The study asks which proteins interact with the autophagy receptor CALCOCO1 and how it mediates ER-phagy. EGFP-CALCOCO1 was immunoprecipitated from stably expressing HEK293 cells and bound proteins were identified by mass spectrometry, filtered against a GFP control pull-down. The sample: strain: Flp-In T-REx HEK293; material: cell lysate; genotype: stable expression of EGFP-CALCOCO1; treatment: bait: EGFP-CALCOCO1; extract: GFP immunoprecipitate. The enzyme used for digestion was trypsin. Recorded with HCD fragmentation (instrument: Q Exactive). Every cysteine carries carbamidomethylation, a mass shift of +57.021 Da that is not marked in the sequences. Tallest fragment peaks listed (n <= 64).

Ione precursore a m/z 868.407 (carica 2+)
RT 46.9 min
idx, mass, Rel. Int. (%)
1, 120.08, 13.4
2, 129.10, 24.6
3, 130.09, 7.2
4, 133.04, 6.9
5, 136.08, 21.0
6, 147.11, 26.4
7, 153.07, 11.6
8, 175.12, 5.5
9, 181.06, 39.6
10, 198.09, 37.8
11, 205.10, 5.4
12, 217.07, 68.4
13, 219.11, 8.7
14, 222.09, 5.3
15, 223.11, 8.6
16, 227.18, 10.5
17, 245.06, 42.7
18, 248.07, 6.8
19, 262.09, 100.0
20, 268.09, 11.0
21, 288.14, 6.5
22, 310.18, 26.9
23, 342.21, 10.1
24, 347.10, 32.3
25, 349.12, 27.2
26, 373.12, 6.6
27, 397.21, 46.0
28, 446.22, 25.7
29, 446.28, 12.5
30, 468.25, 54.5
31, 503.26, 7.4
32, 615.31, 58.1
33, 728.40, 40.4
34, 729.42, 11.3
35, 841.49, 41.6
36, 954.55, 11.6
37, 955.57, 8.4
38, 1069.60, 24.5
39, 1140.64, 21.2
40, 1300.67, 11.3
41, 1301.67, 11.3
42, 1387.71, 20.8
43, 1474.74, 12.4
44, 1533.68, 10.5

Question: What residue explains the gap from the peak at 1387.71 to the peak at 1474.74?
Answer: Gap 87.03: serine (S), residue mass 87.03.

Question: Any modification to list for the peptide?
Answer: Yes. The peptide carries the following: oxidation on M1.

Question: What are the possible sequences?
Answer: M[+15.9949]NSSCADILLFASYK - 99%

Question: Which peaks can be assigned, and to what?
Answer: 120.08 -> immonium F; 129.10 -> y1-H2O; 130.09 -> y1-NH3; 133.04 -> immonium C(cam); 136.08 -> immonium Y; 147.11 -> y1; 198.09 -> b2-CH4SO; 219.11 -> internal-FA; 227.18 -> internal-IL; 245.06 -> b2-NH3; 248.07 -> internal-SC; 262.09 -> b2; 310.18 -> y2; 342.21 -> internal-DIL; 347.10 -> internal-CAD; 349.12 -> b3; 397.21 -> y3; 468.25 -> y4; 615.31 -> y5; 728.40 -> y6; 841.49 -> y7; 1069.60 -> y9; 1140.64 -> y10; 1300.67 -> y11; 1301.67 -> y11 isotope; 1387.71 -> y12; 1474.74 -> y13

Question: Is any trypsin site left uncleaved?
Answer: None.

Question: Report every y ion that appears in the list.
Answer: y1, y2, y3, y4, y5, y6, y7, y9, y10, y11, y12 and y13.